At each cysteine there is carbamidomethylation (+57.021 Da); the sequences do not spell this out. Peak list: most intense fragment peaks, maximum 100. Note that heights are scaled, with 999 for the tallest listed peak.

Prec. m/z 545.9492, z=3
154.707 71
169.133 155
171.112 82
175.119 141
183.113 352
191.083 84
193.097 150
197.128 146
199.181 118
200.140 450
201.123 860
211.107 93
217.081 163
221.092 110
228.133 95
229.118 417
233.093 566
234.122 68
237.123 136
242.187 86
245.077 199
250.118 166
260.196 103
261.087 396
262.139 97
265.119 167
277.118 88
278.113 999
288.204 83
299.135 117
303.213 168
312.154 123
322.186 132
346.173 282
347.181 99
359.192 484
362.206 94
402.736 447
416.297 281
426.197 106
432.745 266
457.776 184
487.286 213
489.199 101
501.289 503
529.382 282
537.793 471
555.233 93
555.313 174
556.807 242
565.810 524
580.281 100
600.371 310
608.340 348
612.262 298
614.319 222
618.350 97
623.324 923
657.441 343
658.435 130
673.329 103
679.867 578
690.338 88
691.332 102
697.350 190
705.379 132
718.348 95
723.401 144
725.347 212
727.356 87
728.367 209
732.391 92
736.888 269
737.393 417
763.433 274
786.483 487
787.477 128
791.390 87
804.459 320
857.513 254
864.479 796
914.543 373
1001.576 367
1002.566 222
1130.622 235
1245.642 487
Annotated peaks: y(3)-NH3++ = 200.140, internal-ID-CO = 201.123, internal-ES = 217.081, internal-NI = 228.133, internal-ID = 229.118, internal-DE = 245.077, a(2) = 250.118, b(2)-NH3 = 261.087, b(2) = 278.113, y(2) = 303.213, y(3) = 416.297, y(8)++ = 457.776, b(4)-NH3 = 489.199, y(9)++ = 501.289, y(4) = 529.382, y(10)-H2O++ = 556.807, y(10)++ = 565.810, y(11)-H2O++ = 614.319, y(11)++ = 623.324, y(5) = 657.441, y(12)++ = 679.867, y(13)++ = 736.888, y(13)++ 13C = 737.393, y(6) = 786.483, y(7) = 857.513, y(8) = 914.543, y(9) = 1001.576, y(10) = 1130.622, y(11) = 1245.642
Putative peptide: YNIDESGAEQILRK
Match confidence: near certain, 99%
Modifications: none
Calculated monoisotopic mass: 1634.8264 Da
Explained intensity: 51%
Source protein: Uncharacterized protein aq_1545 (aq_1545, O67499)
Position in protein: 256-269
Species: Aquifex aeolicus
Precursor neutral mass: 1634.826 Da
Stretches of unproven order: R13-K14

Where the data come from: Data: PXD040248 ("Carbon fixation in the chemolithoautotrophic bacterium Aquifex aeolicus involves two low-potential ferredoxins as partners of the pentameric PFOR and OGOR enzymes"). Sample source (organism): Aquifex aeolicus. Experimental condition: strain: VF5; material: cells; medium: SME mineral medium with H2/CO2 and thiosulfate; time: late exponential phase; extract: soluble fraction. The protease used was trypsin. Acquisition: HCD on Q Exactive.